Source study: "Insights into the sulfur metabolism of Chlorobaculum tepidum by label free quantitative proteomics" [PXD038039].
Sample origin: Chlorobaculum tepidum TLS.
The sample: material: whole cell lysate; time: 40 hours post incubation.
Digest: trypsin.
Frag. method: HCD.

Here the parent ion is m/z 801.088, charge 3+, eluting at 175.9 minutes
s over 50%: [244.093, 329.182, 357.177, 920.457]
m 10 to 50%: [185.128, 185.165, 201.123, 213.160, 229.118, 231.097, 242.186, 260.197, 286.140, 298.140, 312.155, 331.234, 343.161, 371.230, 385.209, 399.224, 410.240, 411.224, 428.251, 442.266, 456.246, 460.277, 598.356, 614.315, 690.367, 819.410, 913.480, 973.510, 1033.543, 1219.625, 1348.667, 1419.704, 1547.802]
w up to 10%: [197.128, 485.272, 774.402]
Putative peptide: GADLVIGDIKAEWLTETEEALK (confidence 0.99)
Elemental formula: C107H173N25O37
Calculated mass: 2400.2424 Da
Matched intensity: 85%
Bond coverage: 14 of 21
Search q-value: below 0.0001
From protein: 3-oxoacyl-[acyl-carrier-protein] reductase (fabG, Q8KAP0)
Residues: 28-49
Taxon: Chlorobaculum tepidum
Measured neutral mass: 2400.242 Da
Order not fixed by the main ion series: G1-D3, I6-I9, T17-E18, L21-K22
Identified fragments:
b3	244.093
a4	329.182
y8	920.457
b4	357.177
internal IGD	286.140
y12	1419.704
y9	1033.543
y10	1219.625
b5	456.246
y6	690.367
internal DL-CO	201.123
y11	1348.667
a5	428.251
internal LV-CO	185.165
internal DL	229.118
y7	819.410
y4	460.277
y17^2	973.510
y3	331.234
internal LV	213.160
y2	260.197
internal VIGD	385.209
internal TE	231.097
internal ADLV	399.224
y13	1547.802
y2-H2O	242.186
internal AL	185.128
y4-H2O	442.266
y13^2	774.402